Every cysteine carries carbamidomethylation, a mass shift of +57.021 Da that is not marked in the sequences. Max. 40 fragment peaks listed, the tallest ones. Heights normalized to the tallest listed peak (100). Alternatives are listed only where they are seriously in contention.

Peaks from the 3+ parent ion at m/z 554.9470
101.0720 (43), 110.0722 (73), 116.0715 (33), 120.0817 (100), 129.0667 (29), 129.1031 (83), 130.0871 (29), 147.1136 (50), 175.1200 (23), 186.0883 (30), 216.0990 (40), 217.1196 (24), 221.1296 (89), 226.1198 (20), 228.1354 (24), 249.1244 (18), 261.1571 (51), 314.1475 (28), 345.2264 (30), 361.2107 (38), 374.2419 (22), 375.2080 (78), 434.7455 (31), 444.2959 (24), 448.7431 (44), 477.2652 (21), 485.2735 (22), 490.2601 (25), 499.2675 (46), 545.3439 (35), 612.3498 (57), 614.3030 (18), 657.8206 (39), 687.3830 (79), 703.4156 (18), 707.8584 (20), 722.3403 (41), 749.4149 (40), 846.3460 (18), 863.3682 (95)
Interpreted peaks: 120.08 immonium F | 863.37 b(8) | 221.13 a(2) | 129.10 y(1)-H2O | 687.38 y(6) | 261.16 y(2) | 147.11 y(1) | 101.07 immonium Q | 130.09 y(1)-NH3 | 314.15 int GQQ | 228.14 int GGI | 485.27 y(4)-NH3 | 374.24 y(3) | 707.86 y(13) 2+ | 846.35 b(8)-NH3 | 249.12 b(2)
Top candidate: TFDRDNGGIGQQLNK (90%)
Mods: none
Formula: C69H111N23O25
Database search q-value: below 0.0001
Protein: Uncharacterized protein (NUO4, Q5A785)
Protein's organism: Candida albicans
Precursor neutral mass: 1661.819 Da

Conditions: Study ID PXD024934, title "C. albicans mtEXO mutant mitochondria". Origin (species): Candida albicans. Conditions of this sample: material: isolated mitochondria; extract: FASP trypsin digest. Protein digestion was performed with trypsin. Fragmentation: HCD; instrument: LTQ Orbitrap Elite.